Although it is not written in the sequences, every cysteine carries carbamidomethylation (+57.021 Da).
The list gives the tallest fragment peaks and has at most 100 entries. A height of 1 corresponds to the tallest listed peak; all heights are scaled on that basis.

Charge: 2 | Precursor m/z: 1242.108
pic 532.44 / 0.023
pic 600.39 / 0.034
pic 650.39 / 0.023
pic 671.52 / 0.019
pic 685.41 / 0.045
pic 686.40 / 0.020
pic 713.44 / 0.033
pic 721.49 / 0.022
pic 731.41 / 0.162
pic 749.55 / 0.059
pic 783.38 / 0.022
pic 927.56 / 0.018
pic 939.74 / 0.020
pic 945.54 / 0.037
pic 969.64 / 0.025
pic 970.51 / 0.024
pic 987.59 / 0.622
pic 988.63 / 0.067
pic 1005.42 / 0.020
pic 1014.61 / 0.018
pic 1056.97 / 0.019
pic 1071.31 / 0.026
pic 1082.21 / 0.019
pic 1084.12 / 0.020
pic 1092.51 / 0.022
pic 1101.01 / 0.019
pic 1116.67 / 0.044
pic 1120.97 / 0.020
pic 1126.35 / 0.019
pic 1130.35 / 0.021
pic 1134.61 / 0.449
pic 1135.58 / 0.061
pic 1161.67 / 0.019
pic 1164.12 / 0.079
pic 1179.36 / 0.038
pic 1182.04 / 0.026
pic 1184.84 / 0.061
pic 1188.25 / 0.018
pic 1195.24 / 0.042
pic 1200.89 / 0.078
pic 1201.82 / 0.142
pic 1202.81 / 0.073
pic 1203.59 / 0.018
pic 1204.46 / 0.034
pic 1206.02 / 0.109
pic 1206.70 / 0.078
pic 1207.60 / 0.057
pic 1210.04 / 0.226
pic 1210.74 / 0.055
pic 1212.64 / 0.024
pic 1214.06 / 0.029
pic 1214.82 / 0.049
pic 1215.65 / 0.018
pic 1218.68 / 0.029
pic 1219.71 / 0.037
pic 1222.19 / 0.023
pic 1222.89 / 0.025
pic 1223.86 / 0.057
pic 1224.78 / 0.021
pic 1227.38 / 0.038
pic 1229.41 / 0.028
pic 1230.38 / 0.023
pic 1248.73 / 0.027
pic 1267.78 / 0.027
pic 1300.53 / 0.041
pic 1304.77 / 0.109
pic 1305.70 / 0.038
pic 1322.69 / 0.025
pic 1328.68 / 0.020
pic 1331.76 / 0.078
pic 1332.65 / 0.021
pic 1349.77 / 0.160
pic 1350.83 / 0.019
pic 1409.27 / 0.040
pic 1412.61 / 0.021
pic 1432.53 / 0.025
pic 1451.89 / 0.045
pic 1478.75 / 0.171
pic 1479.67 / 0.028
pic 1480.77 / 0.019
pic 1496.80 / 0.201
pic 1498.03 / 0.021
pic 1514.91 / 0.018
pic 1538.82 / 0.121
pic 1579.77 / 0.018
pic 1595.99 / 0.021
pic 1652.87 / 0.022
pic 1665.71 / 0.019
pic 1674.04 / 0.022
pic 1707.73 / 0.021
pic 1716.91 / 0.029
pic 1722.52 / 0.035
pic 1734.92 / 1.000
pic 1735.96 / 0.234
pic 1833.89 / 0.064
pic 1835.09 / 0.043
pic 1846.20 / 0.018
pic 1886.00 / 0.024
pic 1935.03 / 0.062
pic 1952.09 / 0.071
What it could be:
* GVGM[Oxidation]GMTVPVSFAVFPNEDGSLQK, probability 0.45
* GVGMGM[Oxidation]TVPVSFAVFPNEDGSLQK, probability 0.45
These differ only in where the modification sits.
Protein's organism: Mus musculus; Neutral mass: 2482.201 Da
Matched peaks, taking the likeliest candidate: 532.44 y5 | 987.59 y9 | 1134.61 y10 +F | 1304.77 y12 +AV | 1451.89 y13 +F | 1538.82 y14 +S | 1734.92 y16 +PV | 1164.12 y22++ | 650.39 b7 | 945.54 b10 +VPV | 1349.77 b14 | 1496.80 b15 +F | 1952.09 b19 | 1116.67 y10-H2O | 1716.91 y16-H2O | 731.41 b8-H2O | 927.56 b10-H2O | 1331.76 b14-H2O | 1478.75 b15-H2O | 721.49 a8 | 988.63 y9 isotope | 1305.70 y12 isotope | 1332.65 b14-H2O isotope | 1350.83 b14 isotope | 1479.67 b15-H2O isotope | 1735.96 y16 isotope

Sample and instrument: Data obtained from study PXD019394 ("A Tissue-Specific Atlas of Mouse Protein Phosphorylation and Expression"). Species: Mus musculus. The sample: run type: fraction series; material: brain; extract: whole proteome, in-gel tryptic digest; fraction: 11. Proteolysis was carried out with trypsin. Measured on LTQ Orbitrap (CID). Fragment masses are of low resolution, good to about 0.5 m/z.